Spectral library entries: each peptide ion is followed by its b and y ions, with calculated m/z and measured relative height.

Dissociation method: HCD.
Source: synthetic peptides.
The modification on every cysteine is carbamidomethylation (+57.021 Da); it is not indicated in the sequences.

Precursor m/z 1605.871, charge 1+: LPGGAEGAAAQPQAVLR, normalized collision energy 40
175.119 -- 939 [y1]
211.144 -- 70 [b2]
268.166 -- 50 [b3]
288.203 -- 200 [y2]
325.187 -- 90 [b4]
387.271 -- 150 [y3]
396.224 -- 999 [b5]
458.309 -- 300 [y4]
525.267 -- 210 [b6]
582.288 -- 120 [b7]
653.325 -- 290 [b8]
683.420 -- 679 [y6]
724.362 -- 320 [b9]
795.400 -- 310 [b10]
811.478 -- 130 [y7]
882.516 -- 120 [y8]
923.458 -- 280 [b11]
953.553 -- 120 [y9]
1024.590 -- 70 [y10]
1081.611 -- 599 [y11]
1210.654 -- 50 [y12]
1219.607 -- 50 [b14]
1281.691 -- 40 [y13]
1338.712 -- 100 [y14]
1395.734 -- 340 [y15]
1492.787 -- 30 [y16]

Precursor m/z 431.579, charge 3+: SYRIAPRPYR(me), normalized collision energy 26
189.135 -- 260 [y1]
225.129 -- 120 [y3 2+]
251.103 -- 110 [b2]
296.166 -- 100 [b5 2+]
351.706 -- 120 [y5 2+]
352.198 -- 40 [y2]
387.224 -- 330 [y6 2+]
407.204 -- 200 [b3]
422.743 -- 799 [b7 2+]
443.767 -- 989 [y7 2+]
449.251 -- 999 [y3]
520.288 -- 180 [b4]
552.801 -- 360 [b9 2+]
591.325 -- 599 [b5]

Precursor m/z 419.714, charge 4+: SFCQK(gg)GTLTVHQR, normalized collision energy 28
175.119 -- 130 [y1]
220.622 -- 340 [y3 2+]
235.108 -- 290 [b2]
270.156 -- 120 [y4 2+]
303.178 -- 340 [y2]
320.680 -- 350 [y5 2+]
377.222 -- 280 [y6 2+]
385.219 -- 80 [y9 3+]
395.138 -- 170 [b3]
427.746 -- 180 [y7 2+]
440.236 -- 999 [y3]
456.257 -- 909 [y8 2+]
481.249 -- 529 [y11 3+]
523.197 -- 60 [b4]
530.272 -- 110 [y12 3+]
539.305 -- 579 [y4]
577.325 -- 170 [y9 2+]
640.353 -- 839 [y5]
641.355 -- 290 [y10 2+]
721.370 -- 30 [y11 2+]
753.437 -- 170 [y6]
854.484 -- 20 [y7]
911.506 -- 60 [y8]

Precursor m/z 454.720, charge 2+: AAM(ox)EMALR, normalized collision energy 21
143.081 -- 180 [b2]
175.119 -- 80 [y1]
288.203 -- 60 [y2]
290.117 -- 80 [b3]
359.240 -- 150 [y3]
383.683 -- 999 [y6 2+]
419.202 -- 280 [y7 2+]
490.281 -- 160 [y4]
550.200 -- 30 [b5]
619.323 -- 370 [y5]
621.237 -- 30 [b6]
734.321 -- 20 [b7]
766.359 -- 470 [y6]
837.396 -- 30 [y7]

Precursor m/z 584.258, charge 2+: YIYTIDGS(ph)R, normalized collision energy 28
175.119 -- 110 [y1]
277.155 -- 659 [b2]
399.139 -- 60 [y3]
440.218 -- 60 [b3]
446.184 -- 60 [y7 2+]
514.166 -- 110 [y4]
541.266 -- 40 [b4]
627.250 -- 170 [y5]
728.297 -- 300 [y6]
891.361 -- 999 [y7]
1004.445 -- 40 [y8]

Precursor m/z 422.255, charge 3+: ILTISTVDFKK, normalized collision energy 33
147.113 -- 110 [y1]
211.642 -- 60 [y3 2+]
227.175 -- 230 [b2]
269.155 -- 20 [y4 2+]
275.208 -- 250 [y2]
318.689 -- 20 [y5 2+]
328.223 -- 70 [b3]
369.213 -- 20 [y6 2+]
412.729 -- 70 [y7 2+]
422.276 -- 370 [y3]
469.271 -- 40 [y8 2+]
519.795 -- 30 [y9 2+]
537.303 -- 340 [y4]
576.337 -- 10 [y10 2+]
636.372 -- 180 [y5]
737.419 -- 190 [y6]
824.451 -- 999 [y7]
937.535 -- 140 [y8]
1038.583 -- 50 [y9]

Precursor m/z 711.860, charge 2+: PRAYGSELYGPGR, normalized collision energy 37
175.119 -- 280 [y1]
254.161 -- 450 [b2]
325.198 -- 30 [b3]
329.193 -- 130 [y3]
386.215 -- 240 [y4]
488.262 -- 30 [b4]
549.278 -- 120 [y5]
662.362 -- 410 [y6]
663.333 -- 220 [y12 2+]
761.358 -- 430 [b7]
791.405 -- 100 [y7]
874.442 -- 260 [b8]
878.437 -- 110 [y8]
935.458 -- 450 [y9]
1037.505 -- 270 [b9]
1094.526 -- 380 [b10]
1098.521 -- 470 [y10]
1169.559 -- 999 [y11]
1248.601 -- 100 [b12]